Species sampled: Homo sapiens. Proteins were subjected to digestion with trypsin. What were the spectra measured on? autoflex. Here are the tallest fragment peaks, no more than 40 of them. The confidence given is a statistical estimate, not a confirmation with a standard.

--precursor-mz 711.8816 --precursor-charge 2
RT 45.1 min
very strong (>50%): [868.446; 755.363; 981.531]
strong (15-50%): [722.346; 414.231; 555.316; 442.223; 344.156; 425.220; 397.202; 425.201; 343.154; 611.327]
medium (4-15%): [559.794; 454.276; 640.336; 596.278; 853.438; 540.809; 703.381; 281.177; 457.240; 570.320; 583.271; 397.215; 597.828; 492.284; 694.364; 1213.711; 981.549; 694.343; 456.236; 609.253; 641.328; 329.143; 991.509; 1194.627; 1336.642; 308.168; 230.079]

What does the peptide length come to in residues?
A total of 13 residues.

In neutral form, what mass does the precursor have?
1421.749 Da [(m/z − 1.00728) × 2].

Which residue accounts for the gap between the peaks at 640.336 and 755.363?
Gap of 115.027 observed, consistent with residue mass 115.027 for aspartate (D).

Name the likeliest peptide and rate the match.
LDNVLLDADGHIK
Certainty: 99%

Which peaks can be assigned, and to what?
868.446: y8 | 755.363: y7 | 981.531: y9 | 414.231: a4 | 555.316: b5 | 442.223: b4 | 425.201: b4-NH3 | 343.154: b3 | 454.276: y4 | 640.336: y6 | 540.809: y10^2+ | 703.381: prec-NH3^2+ | 597.828: y11^2+ | 329.143: int(DNV) | 1194.627: y11 | 308.168: int(GHI)

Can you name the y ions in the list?
y4, y6, y7, y8, y9, y10 and y11.

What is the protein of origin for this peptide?
Protein kinase C zeta type (PRKCZ, Q05513), residues 379 to 391.